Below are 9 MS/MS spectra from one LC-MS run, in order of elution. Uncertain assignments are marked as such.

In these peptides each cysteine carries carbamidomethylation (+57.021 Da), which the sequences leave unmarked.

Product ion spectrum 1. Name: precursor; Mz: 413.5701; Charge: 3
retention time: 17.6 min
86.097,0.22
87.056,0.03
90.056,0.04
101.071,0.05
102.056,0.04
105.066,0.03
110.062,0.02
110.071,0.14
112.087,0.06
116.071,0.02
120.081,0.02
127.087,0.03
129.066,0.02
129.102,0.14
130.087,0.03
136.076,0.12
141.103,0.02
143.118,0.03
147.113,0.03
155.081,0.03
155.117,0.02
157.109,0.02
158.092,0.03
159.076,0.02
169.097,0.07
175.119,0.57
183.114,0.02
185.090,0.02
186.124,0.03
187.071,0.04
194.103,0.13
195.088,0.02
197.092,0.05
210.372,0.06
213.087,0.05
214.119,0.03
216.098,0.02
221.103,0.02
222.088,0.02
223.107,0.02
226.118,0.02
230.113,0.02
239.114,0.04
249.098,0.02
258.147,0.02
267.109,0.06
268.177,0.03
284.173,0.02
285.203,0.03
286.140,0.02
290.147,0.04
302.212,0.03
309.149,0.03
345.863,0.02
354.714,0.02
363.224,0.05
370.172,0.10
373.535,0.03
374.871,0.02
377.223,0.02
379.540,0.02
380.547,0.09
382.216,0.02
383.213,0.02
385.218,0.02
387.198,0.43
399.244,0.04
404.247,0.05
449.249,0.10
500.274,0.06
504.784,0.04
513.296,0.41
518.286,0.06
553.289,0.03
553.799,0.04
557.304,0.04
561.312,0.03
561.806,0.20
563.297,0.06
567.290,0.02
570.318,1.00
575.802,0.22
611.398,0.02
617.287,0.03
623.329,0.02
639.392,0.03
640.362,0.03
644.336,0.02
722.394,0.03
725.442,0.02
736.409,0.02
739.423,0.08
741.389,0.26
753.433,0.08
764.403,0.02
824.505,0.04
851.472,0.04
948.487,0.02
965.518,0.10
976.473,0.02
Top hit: VNKRPSGIPDR [fair]
Peak assignments:
  86.097 imm. L/I
  87.056 imm. N
  112.087 imm. R-NH3
  157.109 y1-H2O
  158.092 y1-NH3
  175.119 y1
  185.090 internal PS
  186.124 a2
  194.103 y3 2+
  197.092 b2-NH3
  213.087 internal PD
  214.119 b2
  258.147 internal SGI
  285.203 internal KR
  290.147 y2
  370.172 y3-NH3
  380.547 y10 3+
  387.198 y3
  399.244 internal NKR
  449.249 y8 2+
  504.784 y9-NH3 2+
  513.296 y9 2+
  557.304 y5
  561.312 y10-H2O 2+
  561.806 y10-NH3 2+
  570.318 y10 2+
  644.336 y6
  722.394 b7-NH3
  739.423 b7
  741.389 y7

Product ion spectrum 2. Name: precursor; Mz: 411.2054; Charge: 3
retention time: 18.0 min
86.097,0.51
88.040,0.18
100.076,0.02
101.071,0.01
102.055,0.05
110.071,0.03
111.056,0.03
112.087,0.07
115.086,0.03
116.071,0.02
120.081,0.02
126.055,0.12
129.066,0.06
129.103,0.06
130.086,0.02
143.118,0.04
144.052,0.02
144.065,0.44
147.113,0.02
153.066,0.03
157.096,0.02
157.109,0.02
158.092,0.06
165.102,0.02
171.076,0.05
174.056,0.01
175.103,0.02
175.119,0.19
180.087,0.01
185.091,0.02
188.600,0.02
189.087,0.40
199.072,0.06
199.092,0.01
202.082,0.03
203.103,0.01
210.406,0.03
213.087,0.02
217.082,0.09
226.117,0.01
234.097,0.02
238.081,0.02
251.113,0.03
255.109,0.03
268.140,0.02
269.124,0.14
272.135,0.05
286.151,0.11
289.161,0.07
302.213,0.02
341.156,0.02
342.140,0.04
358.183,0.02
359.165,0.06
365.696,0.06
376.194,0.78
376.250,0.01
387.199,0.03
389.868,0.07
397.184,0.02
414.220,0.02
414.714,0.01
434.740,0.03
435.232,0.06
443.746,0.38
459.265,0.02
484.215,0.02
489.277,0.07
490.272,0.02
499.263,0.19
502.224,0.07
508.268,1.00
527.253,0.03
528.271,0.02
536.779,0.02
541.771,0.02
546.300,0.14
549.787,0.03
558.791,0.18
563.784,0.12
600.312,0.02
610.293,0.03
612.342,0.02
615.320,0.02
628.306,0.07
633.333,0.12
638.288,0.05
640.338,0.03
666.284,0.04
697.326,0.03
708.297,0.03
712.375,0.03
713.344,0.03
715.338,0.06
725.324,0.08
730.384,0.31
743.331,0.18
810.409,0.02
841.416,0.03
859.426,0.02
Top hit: DTERPSGISNR [fair]
Peak assignments:
  86.097 imm. L/I
  88.040 a1
  102.055 imm. E
  112.087 imm. R-NH3
  157.096 internal PS-CO
  157.109 y1-H2O
  158.092 y1-NH3
  175.119 y1
  180.087 y3-NH3 2+
  185.091 internal PS
  188.600 y3 2+
  189.087 a2
  199.072 b2-H2O
  202.082 internal SN
  217.082 b2
  268.140 internal ER-H2O
  272.135 y2-NH3
  286.151 internal ER
  289.161 y2
  358.183 y3-H2O
  359.165 y3-NH3
  365.696 y7 2+
  376.194 y3
  387.199 internal TER
  434.740 y8-H2O 2+
  435.232 y8-NH3 2+
  443.746 y8 2+
  484.215 b4-H2O
  489.277 y4
  499.263 y9-H2O 2+
  502.224 b4
  508.268 y9 2+
  546.300 y5
  549.787 y10-H2O 2+
  558.791 y10 2+
  615.320 y6-H2O
  633.333 y6
  712.375 y7-H2O
  715.338 a7
  725.324 b7-H2O
  730.384 y7
  743.331 b7

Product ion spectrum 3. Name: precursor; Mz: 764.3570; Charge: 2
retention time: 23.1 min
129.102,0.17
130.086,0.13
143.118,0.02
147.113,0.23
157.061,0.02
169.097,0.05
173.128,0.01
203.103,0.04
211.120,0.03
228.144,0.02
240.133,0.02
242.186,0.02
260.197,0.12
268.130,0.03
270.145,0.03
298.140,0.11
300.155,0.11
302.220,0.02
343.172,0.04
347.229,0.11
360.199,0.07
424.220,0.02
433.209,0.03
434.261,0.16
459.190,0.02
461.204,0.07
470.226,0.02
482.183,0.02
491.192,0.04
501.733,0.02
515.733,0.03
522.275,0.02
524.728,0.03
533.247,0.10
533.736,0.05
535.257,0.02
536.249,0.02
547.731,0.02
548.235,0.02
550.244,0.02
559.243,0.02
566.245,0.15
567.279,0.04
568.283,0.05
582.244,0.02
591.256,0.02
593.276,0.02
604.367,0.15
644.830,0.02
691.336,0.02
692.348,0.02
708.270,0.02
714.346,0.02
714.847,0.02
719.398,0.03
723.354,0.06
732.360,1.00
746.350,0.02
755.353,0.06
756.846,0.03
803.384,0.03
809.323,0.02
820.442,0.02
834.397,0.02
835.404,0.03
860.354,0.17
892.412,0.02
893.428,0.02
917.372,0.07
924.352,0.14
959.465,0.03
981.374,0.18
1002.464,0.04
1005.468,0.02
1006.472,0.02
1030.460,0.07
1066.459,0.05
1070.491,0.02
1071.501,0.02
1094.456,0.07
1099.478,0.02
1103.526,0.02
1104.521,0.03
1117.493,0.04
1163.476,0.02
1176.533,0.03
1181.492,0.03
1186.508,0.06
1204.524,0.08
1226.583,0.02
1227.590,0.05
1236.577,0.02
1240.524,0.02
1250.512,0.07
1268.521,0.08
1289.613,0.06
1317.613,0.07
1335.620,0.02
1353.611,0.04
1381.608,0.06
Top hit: ARDW[Dioxidation]M[Oxidation]TDGISSLK [good]
Peak assignments:
  129.102 y1-H2O
  130.086 y1-NH3
  147.113 y1
  211.120 b2-NH3
  228.144 b2
  242.186 y2-H2O
  260.197 y2
  343.172 b3
  347.229 y3
  360.199 y7 2+
  434.261 y4
  482.183 b8-H2O 2+
  491.192 b8 2+
  547.731 b9 2+
  548.235 b9 2+ isotope
  582.244 b10-H2O 2+
  593.276 y10 2+
  604.367 y6
  708.270 b5
  719.398 y7
  732.360 parent-CH4SO 2+
  755.353 parent-H2O 2+
  809.323 b6
  820.442 y8
  860.354 b7-CH4SO
  917.372 b8-CH4SO
  924.352 b7
  981.374 b8
  1030.460 b9-CH4SO
  1066.459 a9
  1094.456 b9
  1117.493 b10-CH4SO
  1163.476 b10-H2O
  1181.492 b10
  1204.524 b11-CH4SO
  1236.577 y11-CH4SO
  1240.524 a11
  1250.512 b11-H2O
  1268.521 b11
  1317.613 b12-CH4SO
  1353.611 a12
  1381.608 b12

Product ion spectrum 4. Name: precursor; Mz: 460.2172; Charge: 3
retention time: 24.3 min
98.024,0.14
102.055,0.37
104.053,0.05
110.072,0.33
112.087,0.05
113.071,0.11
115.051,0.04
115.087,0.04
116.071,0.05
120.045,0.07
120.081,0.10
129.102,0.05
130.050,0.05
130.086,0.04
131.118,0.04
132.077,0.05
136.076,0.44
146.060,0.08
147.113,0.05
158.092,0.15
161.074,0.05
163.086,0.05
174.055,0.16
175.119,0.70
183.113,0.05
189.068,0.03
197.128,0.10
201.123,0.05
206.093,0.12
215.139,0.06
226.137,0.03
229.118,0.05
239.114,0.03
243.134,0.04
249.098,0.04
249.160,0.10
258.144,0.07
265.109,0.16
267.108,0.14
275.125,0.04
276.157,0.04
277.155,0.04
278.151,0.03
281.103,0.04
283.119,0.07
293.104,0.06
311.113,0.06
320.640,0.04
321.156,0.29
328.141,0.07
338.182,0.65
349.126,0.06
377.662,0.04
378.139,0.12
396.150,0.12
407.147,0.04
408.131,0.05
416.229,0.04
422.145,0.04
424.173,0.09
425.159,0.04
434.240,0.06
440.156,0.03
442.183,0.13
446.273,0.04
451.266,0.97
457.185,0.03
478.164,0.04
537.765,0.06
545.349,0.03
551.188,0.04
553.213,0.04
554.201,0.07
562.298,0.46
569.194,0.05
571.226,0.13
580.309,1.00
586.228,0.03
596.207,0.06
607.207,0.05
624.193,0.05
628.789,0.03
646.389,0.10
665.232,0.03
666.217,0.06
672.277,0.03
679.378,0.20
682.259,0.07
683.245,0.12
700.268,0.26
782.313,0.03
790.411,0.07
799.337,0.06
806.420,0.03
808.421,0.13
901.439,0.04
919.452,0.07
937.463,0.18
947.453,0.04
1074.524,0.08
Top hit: NW[Trp->Kynurenin]HEEVELYR [good]
Peak assignments:
  102.055 imm. E
  110.072 imm. H
  112.087 imm. R-NH3
  136.076 imm. Y
  158.092 y1-NH3
  175.119 y1
  201.123 internal EV-CO
  215.139 internal EL-CO
  226.137 y3 2+
  229.118 internal EV
  239.114 internal HE-CO
  243.134 internal EL
  249.098 internal HE-H2O
  249.160 internal LY-CO
  267.108 internal HE
  277.155 internal LY
  321.156 y2-NH3
  328.141 internal W[Trp->Kynurenin]H
  338.182 y2
  378.139 internal HEE-H2O
  396.150 internal HEE
  424.173 b3-H2O
  425.159 b3-NH3
  434.240 y3-NH3
  442.183 b3
  451.266 y3
  457.185 internal W[Trp->Kynurenin]HE
  537.765 y8 2+
  553.213 b4-H2O
  554.201 b4-NH3
  562.298 y4-H2O
  571.226 b4
  580.309 y4
  586.228 internal W[Trp->Kynurenin]HEE
  672.277 a5
  679.378 y5
  682.259 b5-H2O
  683.245 b5-NH3
  700.268 b5
  782.313 b6-NH3
  790.411 y6-H2O
  799.337 b6
  808.421 y6
  919.452 y7-H2O
  937.463 y7
  1074.524 y8

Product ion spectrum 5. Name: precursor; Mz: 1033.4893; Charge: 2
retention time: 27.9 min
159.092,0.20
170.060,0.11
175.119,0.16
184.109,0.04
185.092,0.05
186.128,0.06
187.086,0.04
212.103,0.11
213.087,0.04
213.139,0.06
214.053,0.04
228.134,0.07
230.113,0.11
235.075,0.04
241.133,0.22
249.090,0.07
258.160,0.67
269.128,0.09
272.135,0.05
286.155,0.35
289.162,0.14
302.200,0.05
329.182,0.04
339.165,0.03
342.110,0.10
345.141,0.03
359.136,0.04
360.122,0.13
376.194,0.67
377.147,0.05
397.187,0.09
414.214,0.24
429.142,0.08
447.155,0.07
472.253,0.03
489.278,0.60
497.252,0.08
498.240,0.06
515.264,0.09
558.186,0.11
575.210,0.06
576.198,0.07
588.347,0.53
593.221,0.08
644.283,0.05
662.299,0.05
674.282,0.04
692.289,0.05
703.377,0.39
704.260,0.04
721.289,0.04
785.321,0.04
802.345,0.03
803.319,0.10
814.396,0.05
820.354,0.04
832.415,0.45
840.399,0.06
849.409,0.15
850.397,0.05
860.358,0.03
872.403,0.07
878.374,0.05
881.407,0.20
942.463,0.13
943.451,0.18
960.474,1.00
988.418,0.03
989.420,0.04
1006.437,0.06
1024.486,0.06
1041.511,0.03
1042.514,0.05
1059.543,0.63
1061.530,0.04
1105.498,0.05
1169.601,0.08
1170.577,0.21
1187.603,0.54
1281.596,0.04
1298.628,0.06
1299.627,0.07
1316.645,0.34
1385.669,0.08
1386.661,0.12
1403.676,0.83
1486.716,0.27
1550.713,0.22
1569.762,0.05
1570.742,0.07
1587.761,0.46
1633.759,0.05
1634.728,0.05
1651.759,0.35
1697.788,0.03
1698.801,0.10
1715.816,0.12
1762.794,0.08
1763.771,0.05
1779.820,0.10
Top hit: WVQTM[Oxidation]SEQVQEDVLSNR at M+1 [firm]
Peak assignments:
  159.092 imm. W
  175.119 y1
  212.103 internal QT-H2O
  228.134 internal VQ
  230.113 internal QT
  235.075 internal M[Oxidation]S
  249.090 internal TM[Oxidation]
  258.160 a2
  272.135 y2-NH3
  286.155 b2
  289.162 y2
  329.182 internal VQT
  345.141 internal SEQ
  359.136 internal QTM[Oxidation]-H2O
  376.194 y3
  377.147 internal QTM[Oxidation]
  397.187 b3-NH3
  414.214 b3
  472.253 y4-NH3
  489.278 y4
  497.252 b4-H2O
  498.240 b4-NH3
  515.264 b4
  588.347 y5
  644.283 b5-H2O
  662.299 b5
  703.377 y6
  832.415 y7
  860.358 b7-H2O
  878.374 b7
  881.407 y15-H2O 2+
  942.463 y8-H2O
  943.451 y8-NH3
  960.474 y8
  988.418 b8-H2O
  989.420 b8-H2O isotope
  1006.437 b8
  1042.514 y9-NH3
  1059.543 y9
  1105.498 b9
  1169.601 y10-H2O
  1170.577 y10-NH3
  1187.603 y10
  1298.628 y11-H2O
  1299.627 y11-NH3
  1316.645 y11
  1385.669 y12-H2O
  1386.661 y12-NH3
  1403.676 y12
  1486.716 y13-CH4SO
  1550.713 y13
  1587.761 y14-CH4SO
  1633.759 y14-H2O
  1634.728 y14-NH3
  1651.759 y14
  1715.816 y15-CH4SO
  1762.794 y15-NH3
  1779.820 y15

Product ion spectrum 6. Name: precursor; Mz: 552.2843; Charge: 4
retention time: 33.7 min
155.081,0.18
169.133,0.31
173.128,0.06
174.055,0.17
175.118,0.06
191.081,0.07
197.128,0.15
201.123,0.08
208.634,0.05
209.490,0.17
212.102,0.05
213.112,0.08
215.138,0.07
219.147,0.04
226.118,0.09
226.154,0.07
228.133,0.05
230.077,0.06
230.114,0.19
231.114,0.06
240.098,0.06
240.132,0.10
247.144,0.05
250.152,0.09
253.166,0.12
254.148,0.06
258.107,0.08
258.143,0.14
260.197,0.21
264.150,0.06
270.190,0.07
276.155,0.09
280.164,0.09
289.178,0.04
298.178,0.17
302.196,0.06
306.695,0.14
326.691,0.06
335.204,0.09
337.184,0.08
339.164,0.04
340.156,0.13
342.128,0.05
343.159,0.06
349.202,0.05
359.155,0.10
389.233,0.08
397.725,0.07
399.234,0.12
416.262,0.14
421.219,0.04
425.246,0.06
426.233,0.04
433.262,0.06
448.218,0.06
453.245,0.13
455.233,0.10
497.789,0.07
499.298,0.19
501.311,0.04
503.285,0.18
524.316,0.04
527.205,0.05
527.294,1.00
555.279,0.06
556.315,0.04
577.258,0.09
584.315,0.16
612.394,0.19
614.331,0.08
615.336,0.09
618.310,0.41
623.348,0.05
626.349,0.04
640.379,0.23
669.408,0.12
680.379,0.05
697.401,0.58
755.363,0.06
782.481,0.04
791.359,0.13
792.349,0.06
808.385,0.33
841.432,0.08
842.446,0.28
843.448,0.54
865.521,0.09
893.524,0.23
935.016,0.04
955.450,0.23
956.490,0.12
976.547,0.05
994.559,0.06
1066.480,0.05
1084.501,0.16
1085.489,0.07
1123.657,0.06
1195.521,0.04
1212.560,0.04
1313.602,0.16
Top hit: LREQIGPVTQEFW[Trp->Kynurenin]DNLEK [good]
Peak assignments:
  155.081 internal GP
  169.133 internal PV-CO
  173.128 internal VT-CO
  197.128 internal PV
  201.123 internal VT
  212.102 internal TQ-H2O
  228.133 internal NL
  230.077 internal DN
  230.114 internal TQ
  240.098 internal EQ-H2O
  253.166 b2-NH3
  254.148 internal GPV
  258.107 internal EQ
  258.143 y2-H2O
  264.150 b4 2+
  270.190 b2
  276.155 y2
  280.164 internal PVT-H2O
  298.178 internal PVT
  343.159 internal DNL
  349.202 b6 2+
  359.155 internal TQE
  389.233 y3
  397.725 b7 2+
  399.234 b3
  426.233 internal PVTQ
  497.789 b9 2+
  499.298 a4
  503.285 y4
  527.294 b4
  555.279 internal PVTQE
  618.310 y5
  623.348 b5-NH3
  626.349 b11 2+
  640.379 b5
  669.408 a6
  680.379 b6-NH3
  697.401 b6
  755.363 y12 2+
  791.359 y6-NH3
  808.385 y6
  865.521 a8
  893.524 b8
  955.450 y7
  976.547 b9-H2O
  994.559 b9
  1066.480 y8-H2O
  1084.501 y8
  1195.521 y9-NH3
  1212.560 y9
  1313.602 y10

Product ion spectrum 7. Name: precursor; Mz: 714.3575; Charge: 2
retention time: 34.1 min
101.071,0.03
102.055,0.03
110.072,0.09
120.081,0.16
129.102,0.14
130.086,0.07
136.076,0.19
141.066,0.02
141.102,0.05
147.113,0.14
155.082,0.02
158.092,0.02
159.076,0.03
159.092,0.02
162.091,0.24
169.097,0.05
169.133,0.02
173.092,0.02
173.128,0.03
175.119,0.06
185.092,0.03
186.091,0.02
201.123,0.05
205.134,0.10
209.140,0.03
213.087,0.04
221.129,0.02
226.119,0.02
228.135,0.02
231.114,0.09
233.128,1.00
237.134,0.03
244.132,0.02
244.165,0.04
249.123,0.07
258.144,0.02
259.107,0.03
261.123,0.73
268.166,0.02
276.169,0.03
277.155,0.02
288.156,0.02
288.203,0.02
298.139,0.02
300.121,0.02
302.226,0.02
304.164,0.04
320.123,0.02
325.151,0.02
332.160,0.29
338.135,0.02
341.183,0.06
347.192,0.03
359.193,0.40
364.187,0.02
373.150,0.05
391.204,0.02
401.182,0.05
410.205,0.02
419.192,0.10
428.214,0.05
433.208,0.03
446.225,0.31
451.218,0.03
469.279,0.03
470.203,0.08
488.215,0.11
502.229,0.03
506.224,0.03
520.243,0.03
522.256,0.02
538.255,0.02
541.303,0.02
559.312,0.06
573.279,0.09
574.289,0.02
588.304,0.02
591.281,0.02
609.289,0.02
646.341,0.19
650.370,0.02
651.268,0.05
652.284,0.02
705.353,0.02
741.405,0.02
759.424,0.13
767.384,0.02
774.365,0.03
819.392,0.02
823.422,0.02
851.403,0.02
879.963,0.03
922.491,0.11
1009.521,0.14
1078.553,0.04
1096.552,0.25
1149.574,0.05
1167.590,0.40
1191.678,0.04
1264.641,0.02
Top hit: [Delta:H(2)C(2)]-YAASSYLSLSPDK [tentative]
Peak assignments:
  129.102 y1-H2O
  130.086 y1-NH3
  136.076 imm. Y
  141.066 internal AS-H2O
  147.113 y1
  159.076 internal AS
  162.091 a1
  173.128 internal LS-CO
  185.092 internal SP
  201.123 internal LS
  213.087 internal PD
  233.128 a2
  244.132 y2-H2O
  261.123 b2
  277.155 internal YL
  288.156 internal SLS
  300.121 internal SPD
  304.164 a3
  320.123 internal SSY-H2O
  332.160 b3
  338.135 internal SSY
  341.183 y3-H2O
  359.193 y3
  364.187 internal SYL
  401.182 b4-H2O
  419.192 b4
  428.214 y4-H2O
  446.225 y4
  451.218 internal SSYL
  488.215 b5-H2O
  506.224 b5
  541.303 y5-H2O
  559.312 y5
  646.341 y6
  705.353 parent-H2O 2+
  759.424 y7
  922.491 y8
  1009.521 y9
  1096.552 y10
  1149.574 y11-H2O
  1167.590 y11

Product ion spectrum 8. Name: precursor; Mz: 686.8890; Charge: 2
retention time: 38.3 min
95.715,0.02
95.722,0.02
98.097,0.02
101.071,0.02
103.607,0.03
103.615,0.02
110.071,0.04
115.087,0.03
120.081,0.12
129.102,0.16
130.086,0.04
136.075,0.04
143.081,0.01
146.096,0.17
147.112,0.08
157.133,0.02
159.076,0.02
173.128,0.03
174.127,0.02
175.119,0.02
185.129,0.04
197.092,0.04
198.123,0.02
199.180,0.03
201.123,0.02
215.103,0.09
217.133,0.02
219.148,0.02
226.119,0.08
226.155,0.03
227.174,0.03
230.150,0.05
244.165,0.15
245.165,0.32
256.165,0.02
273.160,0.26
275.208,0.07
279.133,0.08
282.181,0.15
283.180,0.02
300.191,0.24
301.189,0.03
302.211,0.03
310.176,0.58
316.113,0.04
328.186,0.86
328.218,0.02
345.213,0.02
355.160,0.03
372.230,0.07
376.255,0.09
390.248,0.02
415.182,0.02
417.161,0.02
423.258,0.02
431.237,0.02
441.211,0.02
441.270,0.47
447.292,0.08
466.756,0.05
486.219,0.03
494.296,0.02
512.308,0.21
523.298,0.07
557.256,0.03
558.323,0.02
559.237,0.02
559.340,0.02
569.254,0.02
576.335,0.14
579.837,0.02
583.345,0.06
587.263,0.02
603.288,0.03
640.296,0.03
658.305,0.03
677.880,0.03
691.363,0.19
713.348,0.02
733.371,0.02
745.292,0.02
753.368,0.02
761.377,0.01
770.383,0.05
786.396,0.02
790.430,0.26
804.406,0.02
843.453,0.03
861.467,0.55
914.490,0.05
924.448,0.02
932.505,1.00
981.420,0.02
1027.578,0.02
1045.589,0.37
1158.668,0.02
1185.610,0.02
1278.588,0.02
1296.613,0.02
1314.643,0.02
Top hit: [Formyl]-VSLLAAVDEATKK [fair]; VS[Formyl]LLAAVDEATKK [speculative]
Peak assignments for the first candidate:
  115.087 internal AA-CO
  129.102 y1-H2O
  130.086 y1-NH3
  143.081 internal AA
  147.112 y1
  157.133 internal LA-CO
  173.128 internal SL-CO
  185.129 internal LA
  197.092 b2-H2O
  199.180 internal LL-CO
  201.123 internal SL
  215.103 b2
  227.174 internal LL
  230.150 internal TK
  256.165 internal LAA
  275.208 y2
  300.191 a3
  301.189 internal ATK
  310.176 b3-H2O
  316.113 internal DEA
  328.186 b3
  376.255 y3
  415.182 internal AVDE
  417.161 internal DEAT
  423.258 b4-H2O
  431.237 y8 2+
  441.270 b4
  447.292 y4
  466.756 y9 2+
  494.296 b5-H2O
  512.308 b5
  523.298 y10 2+
  558.323 y5-H2O
  576.335 y5
  579.837 y11 2+
  583.345 b6
  677.880 parent-H2O 2+
  691.363 y6
  790.430 y7
  843.453 y8-H2O
  861.467 y8
  914.490 y9-H2O
  932.505 y9
  1027.578 y10-H2O
  1045.589 y10
  1158.668 y11

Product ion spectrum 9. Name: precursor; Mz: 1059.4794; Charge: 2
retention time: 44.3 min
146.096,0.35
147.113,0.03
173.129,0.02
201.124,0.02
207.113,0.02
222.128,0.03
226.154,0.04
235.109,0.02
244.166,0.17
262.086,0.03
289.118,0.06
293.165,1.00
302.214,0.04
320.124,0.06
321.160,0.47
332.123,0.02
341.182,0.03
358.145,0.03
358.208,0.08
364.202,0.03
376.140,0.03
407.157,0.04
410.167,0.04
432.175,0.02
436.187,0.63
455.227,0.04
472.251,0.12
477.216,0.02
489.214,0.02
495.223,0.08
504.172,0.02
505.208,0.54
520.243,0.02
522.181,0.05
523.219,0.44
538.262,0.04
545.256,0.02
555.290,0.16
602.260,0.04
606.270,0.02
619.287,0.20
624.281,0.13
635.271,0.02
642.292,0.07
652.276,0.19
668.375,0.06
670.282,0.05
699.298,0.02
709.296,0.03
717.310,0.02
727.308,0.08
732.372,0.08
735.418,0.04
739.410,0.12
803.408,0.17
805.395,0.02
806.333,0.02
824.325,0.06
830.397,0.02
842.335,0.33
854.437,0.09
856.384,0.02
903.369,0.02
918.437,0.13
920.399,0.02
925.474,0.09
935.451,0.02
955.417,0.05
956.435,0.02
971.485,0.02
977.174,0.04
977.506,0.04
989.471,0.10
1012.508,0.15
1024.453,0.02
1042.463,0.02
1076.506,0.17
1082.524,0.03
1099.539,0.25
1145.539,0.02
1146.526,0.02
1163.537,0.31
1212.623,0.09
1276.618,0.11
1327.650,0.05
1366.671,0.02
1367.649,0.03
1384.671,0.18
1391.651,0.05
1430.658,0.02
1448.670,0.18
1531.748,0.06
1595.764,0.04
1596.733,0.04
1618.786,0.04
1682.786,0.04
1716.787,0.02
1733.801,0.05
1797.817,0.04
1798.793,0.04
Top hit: [Delta:H(2)C(2)]-FFDSFGDLSSADAIM[Oxidation]NNPK [good]
Peak assignments:
  146.096 a1
  147.113 y1
  173.129 internal LS-CO
  201.124 internal LS
  207.113 internal SF-CO
  226.154 y2-H2O
  235.109 internal SF
  244.166 y2
  262.086 internal M[Oxidation]N
  293.165 a2
  320.124 internal FGD
  321.160 b2
  341.182 y3-NH3
  358.208 y3
  407.157 internal DSFG
  436.187 b3
  455.227 y4-NH3
  472.251 y4
  489.214 internal IM[Oxidation]NN
  495.223 a4
  505.208 b4-H2O
  523.219 b4
  555.290 y5-CH4SO
  602.260 y5-NH3
  619.287 y5
  642.292 a5
  652.276 b5-H2O
  668.375 y6-CH4SO
  670.282 b5
  709.296 b6-H2O
  727.308 b6
  732.372 y6
  739.410 y7-CH4SO
  803.408 y7
  824.325 b7-H2O
  842.335 b7
  854.437 y8-CH4SO
  918.437 y8
  925.474 y9-CH4SO
  955.417 b8
  989.471 y9
  1012.508 y10-CH4SO
  1076.506 y10
  1099.539 y11-CH4SO
  1163.537 y11
  1212.623 y12-CH4SO
  1276.618 y12
  1327.650 y13-CH4SO
  1384.671 y14-CH4SO
  1391.651 y13
  1430.658 y14-H2O
  1448.670 y14
  1531.748 y15-CH4SO
  1733.801 y17-CH4SO

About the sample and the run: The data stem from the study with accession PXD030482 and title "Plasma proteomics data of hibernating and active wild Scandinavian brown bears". Source organism: Ursus arctos arctos. Plasma proteomics of wild subadult Scandinavian brown bears sampled during hibernation (winter) and in the active state (summer). Paired winter and summer samples from the same bears allow identification of proteins linked to hibernation physiology. The proteins underwent trypsin digestion. The measurements used Q Exactive HF as the mass spectrometer and HCD for fragmentation.